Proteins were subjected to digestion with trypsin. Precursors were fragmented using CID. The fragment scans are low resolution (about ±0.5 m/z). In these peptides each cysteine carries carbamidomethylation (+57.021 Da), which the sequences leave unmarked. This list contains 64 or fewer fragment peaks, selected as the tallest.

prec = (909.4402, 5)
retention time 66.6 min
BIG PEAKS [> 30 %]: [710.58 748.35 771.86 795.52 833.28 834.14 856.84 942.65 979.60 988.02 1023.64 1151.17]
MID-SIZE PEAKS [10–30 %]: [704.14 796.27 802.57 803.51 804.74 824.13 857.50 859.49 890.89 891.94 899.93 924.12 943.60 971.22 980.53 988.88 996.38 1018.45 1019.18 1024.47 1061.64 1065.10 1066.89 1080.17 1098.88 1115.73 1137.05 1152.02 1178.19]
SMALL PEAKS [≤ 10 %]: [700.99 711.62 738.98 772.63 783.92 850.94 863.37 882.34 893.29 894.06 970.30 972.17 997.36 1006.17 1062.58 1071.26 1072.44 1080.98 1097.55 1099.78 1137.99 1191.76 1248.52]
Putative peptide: RHEAFESDLAAHQDRVEHIAALAQELNELDYHEAASVNSR as its M+1 isotope, 90%
Mods: none
Theoretical neutral mass: 4541.1708 Da
Explained intensity: 38%
Measured neutral mass: 4542.165 Da (M+1 peak)
Order not fixed by the main ion series: R1-S7, D8-D14, V16-H18, A21-L22, Q24-E25, L26-L29, D30-Y31, E33-R40
Peak labels:
- y8, 833.28
- y9 +H, 970.30
- y11 +DY, 1248.52
- y17^2+, 988.02
- y18^2+ +A, 1023.64
- y20^2+ +AL, 1115.73
- y21^2+ +A, 1151.17
- y26^3+, 979.60
- b7, 857.50
- b15^2+, 882.34
- b18^2+ +VEH, 1065.10
- b20^3+ +IA, 771.86
- b23^3+ +ALA, 856.84
- b25^3+ +QE, 942.65
- y8 13C, 834.14